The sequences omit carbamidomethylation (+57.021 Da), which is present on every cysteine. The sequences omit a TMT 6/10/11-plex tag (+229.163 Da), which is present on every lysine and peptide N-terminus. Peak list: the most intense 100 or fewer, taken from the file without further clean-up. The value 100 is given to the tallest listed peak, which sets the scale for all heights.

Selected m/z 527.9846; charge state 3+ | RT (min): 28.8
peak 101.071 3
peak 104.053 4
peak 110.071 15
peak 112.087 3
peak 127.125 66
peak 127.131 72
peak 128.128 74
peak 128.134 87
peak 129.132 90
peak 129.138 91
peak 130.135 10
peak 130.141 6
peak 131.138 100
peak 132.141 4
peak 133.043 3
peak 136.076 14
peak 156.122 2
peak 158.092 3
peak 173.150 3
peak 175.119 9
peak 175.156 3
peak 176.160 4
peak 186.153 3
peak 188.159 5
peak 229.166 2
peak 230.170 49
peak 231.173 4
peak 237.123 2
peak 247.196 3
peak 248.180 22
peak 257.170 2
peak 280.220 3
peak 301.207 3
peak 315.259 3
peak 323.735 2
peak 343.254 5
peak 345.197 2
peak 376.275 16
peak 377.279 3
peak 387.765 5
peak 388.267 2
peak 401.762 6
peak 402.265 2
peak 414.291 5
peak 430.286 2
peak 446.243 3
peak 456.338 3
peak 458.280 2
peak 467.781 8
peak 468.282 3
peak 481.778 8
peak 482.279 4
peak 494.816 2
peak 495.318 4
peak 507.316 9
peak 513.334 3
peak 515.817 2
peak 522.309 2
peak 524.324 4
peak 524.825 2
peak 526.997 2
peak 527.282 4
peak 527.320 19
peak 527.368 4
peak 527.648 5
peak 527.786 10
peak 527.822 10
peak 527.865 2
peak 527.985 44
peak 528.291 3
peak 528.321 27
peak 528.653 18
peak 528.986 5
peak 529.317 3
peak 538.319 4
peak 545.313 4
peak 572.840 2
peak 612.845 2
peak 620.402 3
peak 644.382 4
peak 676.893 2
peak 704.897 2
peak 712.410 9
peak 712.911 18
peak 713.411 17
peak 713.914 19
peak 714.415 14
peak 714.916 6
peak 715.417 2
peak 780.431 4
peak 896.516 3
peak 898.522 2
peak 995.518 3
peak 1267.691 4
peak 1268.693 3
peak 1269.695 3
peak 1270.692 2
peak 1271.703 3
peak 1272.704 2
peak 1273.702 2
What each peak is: 376.275 -> y1 +K, 507.316 -> y2 +M, 620.402 -> y3 +I, 780.431 -> y4 +C, 995.518 -> y6 +SQ, 401.762 -> b3²⁺ +KSQ, 481.778 -> b4²⁺ +C, 538.319 -> b5²⁺ +I, 522.309 -> precursor-NH3³⁺, 527.985 -> precursor³⁺, 101.071 -> Q immonium, 104.053 -> M immonium, 133.043 -> C(cam) immonium, 230.170 -> cleaved tag, 127.125 -> reporter, 127.131 -> reporter, 128.128 -> reporter, 128.134 -> reporter, 129.132 -> reporter, 129.138 -> reporter, 130.135 -> reporter, 130.141 -> reporter, 131.138 -> reporter, 132.141 -> reporter+i, 231.173 -> cleaved tag+i, 377.279 -> y1+i, 402.265 -> b3²⁺+i, 482.279 -> b4²⁺+i, 528.321 -> precursor³⁺+i, 528.653 -> precursor³⁺+2i, 528.986 -> precursor³⁺+3i
First choice: KSQCIMK
ID confidence: 99%
Competing matches: nothing close
Calculated monoisotopic mass: 1580.9351 Da
Matched intensity: 70%
Bonds covered: 5 of 6
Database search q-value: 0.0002
Source protein: glutathione-disulfide reductase (GSR, A0A669EB03)
Protein positions: 443-449
Organism: Oreochromis niloticus
Observed mass: 1580.932 Da
Stretches of unproven order: S2-Q3

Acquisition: The biological material was derived from Oreochromis niloticus niloticus. The sample: fraction: 10. Peptides were generated by digestion with trypsin. Spectra were acquired by HCD fragmentation; the instrument was Q Exactive.